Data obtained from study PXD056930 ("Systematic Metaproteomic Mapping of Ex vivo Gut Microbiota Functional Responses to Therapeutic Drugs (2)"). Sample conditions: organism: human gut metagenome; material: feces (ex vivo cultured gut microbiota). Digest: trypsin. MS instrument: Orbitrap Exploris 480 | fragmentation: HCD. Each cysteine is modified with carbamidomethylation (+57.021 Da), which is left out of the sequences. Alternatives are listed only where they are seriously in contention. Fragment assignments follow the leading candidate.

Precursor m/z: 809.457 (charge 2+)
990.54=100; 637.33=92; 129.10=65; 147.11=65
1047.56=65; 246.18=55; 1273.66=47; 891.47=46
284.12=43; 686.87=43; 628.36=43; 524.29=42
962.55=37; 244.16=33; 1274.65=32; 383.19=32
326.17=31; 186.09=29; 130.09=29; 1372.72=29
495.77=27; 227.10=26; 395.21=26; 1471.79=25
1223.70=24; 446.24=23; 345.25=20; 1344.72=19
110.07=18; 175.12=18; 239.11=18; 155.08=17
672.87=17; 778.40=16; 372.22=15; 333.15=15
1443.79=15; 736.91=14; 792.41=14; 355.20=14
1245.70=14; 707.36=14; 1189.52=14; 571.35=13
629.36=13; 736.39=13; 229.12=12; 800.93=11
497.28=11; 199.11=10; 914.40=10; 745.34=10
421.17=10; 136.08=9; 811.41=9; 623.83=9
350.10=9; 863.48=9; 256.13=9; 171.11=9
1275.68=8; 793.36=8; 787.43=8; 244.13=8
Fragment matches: 990.54: b10, 637.33: b13 2+, 129.10: y1-H2O, 147.11: y1, 1047.56: b11, 246.18: y2, 1273.66: b13, 891.47: b9, 284.12: int. GPE, 686.87: b14 2+, 628.36: y6, 524.29: b11 2+, 962.55: a10, 383.19: int. VGPE, 326.17: int. PEV, 186.09: int. GGA, 130.09: y1-NH3, 1372.72: b14, 495.77: b10 2+, 227.10: int. PE, 395.21: b3, 1471.79: b15, 1223.70: y13, 446.24: b9 2+, 345.25: y3, 1344.72: a14, 110.07: imm. H, 239.11: b2, 155.08: int. GP, 778.40: b8, 1443.79: a15, 707.36: b7, 571.35: y5, 736.39: b15 2+, 229.12: int. EV, 800.93: p-NH3 2+, 199.11: int. PT, 863.48: a9, 256.13: int. PTG, 171.11: int. PT-CO
Sequences that fit:
1. THRPTGGALVGPEVVK, probability 0.99
Mods: none
Calculated mass: 1616.8998 Da
Backbone bonds with an ion: 10 of 15
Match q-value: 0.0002
Precursor neutral mass: 1616.899 Da
Order not fixed by the main ion series: T1-H2, P4-G7, P12-E13